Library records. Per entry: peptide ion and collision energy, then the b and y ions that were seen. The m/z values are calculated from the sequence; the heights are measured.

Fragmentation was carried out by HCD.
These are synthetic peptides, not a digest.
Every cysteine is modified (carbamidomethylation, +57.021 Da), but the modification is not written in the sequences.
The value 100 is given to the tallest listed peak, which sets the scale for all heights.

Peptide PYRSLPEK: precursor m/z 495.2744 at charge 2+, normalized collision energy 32
147.11 100 y1
261.12 3 b2
276.16 11 y2
309.17 16 b5^2
357.70 27 b6^2
373.21 42 y3
417.22 9 b3
422.22 16 b7^2
446.75 4 y7^2
504.26 14 b4
573.32 3 y5
617.34 86 b5
714.39 5 b6
729.43 8 y6
843.44 92 b7
892.49 15 y7

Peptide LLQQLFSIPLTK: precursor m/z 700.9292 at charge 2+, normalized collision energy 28
147.11 5 y1
227.18 19 b2
248.16 13 y2
355.23 17 b3
361.24 3 y3
458.30 100 y4
483.29 14 b4
571.38 10 y5
587.85 7 y10^2
596.38 11 b5
644.39 2 y11^2
658.41 32 y6
743.45 3 b6
805.48 63 y7
830.48 2 b7
918.57 34 y8
1046.62 30 y9
1174.68 13 y10
1287.77 1 y11

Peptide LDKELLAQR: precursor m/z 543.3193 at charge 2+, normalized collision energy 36
175.12 20 y1
229.12 8 b2
303.18 7 y2
374.21 33 y3
429.26 20 y7^2
486.26 19 b4
486.78 7 y8^2
487.30 51 y4
599.34 2 b5
600.38 93 y5
712.42 4 b6
729.43 100 y6
857.52 21 y7
972.55 23 y8

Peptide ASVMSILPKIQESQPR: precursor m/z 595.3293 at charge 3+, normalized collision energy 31
159.08 7 b2
175.12 2 y1
258.14 12 b3
272.17 5 y2
389.19 2 b4
400.23 2 y3
476.22 1 b5
487.26 6 y4
493.27 8 y8^2
541.80 100 y9^2
598.34 38 y10^2
616.30 6 y5
654.89 14 y11^2
698.40 60 y12^2
744.36 13 y6
763.92 46 y13^2
813.46 6 y14^2
856.97 2 y15^2
857.45 14 y7
985.54 3 y8
1082.60 28 y9
1195.68 2 y10

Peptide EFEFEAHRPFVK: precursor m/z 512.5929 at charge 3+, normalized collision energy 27
147.11 8 y1
246.18 2 y2
277.12 9 b2
323.71 4 y5^2
392.23 10 y6^2
406.16 2 b3
427.75 29 y7^2
490.30 8 y4
492.27 43 y8^2
565.81 100 y9^2
630.33 83 y10^2
646.40 3 y5
695.33 5 b11^2
703.86 9 y11^2
783.46 3 y6
854.50 3 y7

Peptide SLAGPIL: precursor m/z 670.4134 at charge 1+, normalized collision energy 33
132.10 3 y1
201.12 26 b2
245.19 18 y2
272.16 8 b3
329.18 14 b4
342.24 100 y3
399.26 46 y4
426.23 15 b5
470.30 18 y5
539.32 9 b6

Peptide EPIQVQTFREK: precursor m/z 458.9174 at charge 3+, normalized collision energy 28
147.11 5 y1
276.16 2 y2
290.17 2 y4^2
340.69 14 y5^2
404.72 32 y6^2
432.26 5 y3
454.25 81 y7^2
518.28 100 y8^2
574.82 59 y9^2
579.32 14 y4
623.35 5 y10^2
680.37 43 y5
808.43 30 y6
907.50 19 y7

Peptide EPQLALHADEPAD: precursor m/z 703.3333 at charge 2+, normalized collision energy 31
134.04 6 y1
205.08 12 y2
227.10 7 b2
302.13 100 y3
355.16 3 b3
539.28 3 b5
552.77 2 b10^2
638.81 5 y12^2
652.37 3 b6
754.30 8 y7
860.46 2 b8
867.38 6 y8
938.42 11 y9
975.49 7 b9
1051.51 9 y10
1104.53 17 b10

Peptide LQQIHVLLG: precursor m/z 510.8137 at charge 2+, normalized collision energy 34
189.12 90 y2
242.15 65 b2
310.68 62 b5^2
360.21 90 b6^2
370.21 24 b3
416.76 20 b7^2
454.27 10 y8^2
538.33 25 y5
620.35 60 b5
651.42 12 y6
719.42 100 b6
779.48 20 y7
832.50 79 b7

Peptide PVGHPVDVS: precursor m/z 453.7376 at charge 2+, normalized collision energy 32
106.05 21 y1
197.13 8 b2
205.12 9 y2
244.63 4 b5^2
254.15 3 b3
351.68 100 b7^2
391.21 45 b4
488.26 6 b5
516.27 9 y5
587.33 7 b6
702.36 39 b7
710.35 7 y7
801.43 5 b8
809.42 5 y8